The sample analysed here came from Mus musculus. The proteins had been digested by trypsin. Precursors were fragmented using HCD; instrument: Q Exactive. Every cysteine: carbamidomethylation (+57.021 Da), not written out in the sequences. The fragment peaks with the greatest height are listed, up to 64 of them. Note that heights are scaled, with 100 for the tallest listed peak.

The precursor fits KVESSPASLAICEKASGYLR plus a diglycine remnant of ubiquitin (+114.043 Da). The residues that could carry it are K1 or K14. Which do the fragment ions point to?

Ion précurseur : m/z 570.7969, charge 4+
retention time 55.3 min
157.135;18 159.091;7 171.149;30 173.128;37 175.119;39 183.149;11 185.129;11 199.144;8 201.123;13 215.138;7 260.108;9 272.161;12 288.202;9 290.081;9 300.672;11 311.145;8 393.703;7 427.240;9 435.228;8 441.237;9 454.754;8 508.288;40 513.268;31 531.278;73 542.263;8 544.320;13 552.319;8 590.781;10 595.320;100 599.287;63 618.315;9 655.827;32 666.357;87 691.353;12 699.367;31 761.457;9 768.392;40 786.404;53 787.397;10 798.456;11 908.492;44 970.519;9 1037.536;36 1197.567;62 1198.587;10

The ions b5 at 531.278, y9²⁺ at 599.287 and y9 at 1197.567 fit K14 and not K1. The modification lies on K14, hence KVESSPASLAICEK(gg)ASGYLR.

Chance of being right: 0.99
Fragment annotation:
m/z 157.135: internal-LA-CO
m/z 173.128: internal-SL-CO
m/z 175.119: y1
m/z 185.129: internal-LA
m/z 201.123: internal-SL
m/z 272.161: internal-ASL
m/z 288.202: y2
m/z 290.081: internal-CE
m/z 393.703: b8²⁺
m/z 441.237: b9-H2O²⁺
m/z 454.754: y7²⁺
m/z 508.288: y4
m/z 513.268: b5-H2O
m/z 531.278: b5
m/z 595.320: y5
m/z 599.287: y9²⁺
m/z 655.827: y10²⁺
m/z 666.357: y6
m/z 691.353: y11²⁺
m/z 699.367: b7
m/z 768.392: b8-H2O
m/z 786.404: b8
m/z 908.492: y7
m/z 970.519: b10
m/z 1037.536: y8
m/z 1197.567: y9